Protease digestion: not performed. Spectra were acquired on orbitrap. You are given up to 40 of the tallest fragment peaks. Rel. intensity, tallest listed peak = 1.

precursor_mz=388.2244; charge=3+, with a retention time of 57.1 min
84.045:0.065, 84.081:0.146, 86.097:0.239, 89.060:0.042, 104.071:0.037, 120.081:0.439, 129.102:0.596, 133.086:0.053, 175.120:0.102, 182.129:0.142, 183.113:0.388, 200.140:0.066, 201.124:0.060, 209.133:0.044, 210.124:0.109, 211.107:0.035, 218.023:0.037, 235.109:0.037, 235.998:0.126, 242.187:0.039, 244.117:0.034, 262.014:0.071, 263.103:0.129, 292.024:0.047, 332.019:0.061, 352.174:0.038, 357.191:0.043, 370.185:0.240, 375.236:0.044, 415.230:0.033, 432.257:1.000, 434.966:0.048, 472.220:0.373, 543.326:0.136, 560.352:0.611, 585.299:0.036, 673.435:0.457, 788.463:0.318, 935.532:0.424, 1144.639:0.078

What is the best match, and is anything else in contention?
QVFDLKGSLR (99%)

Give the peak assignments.
175.120: y1; 375.236: y3; 432.257: y4; 560.352: y5; 673.435: y6; 788.463: y7; 935.532: y8; 415.230: y4-NH3; 543.326: y5-NH3; 210.124: b2-H2O; 211.107: b2-NH3; 357.191: b3-H2O; 472.220: b4-H2O; 585.299: b5-H2O; 200.140: a2; 183.113: internal-SL-H2O; 201.124: internal-SL; 235.109: internal-FD-CO; 242.187: internal-LK; 263.103: internal-FD; 84.045: immonium Q-NH3; 84.081: immonium K-NH3; 86.097: immonium L/I; 120.081: immonium F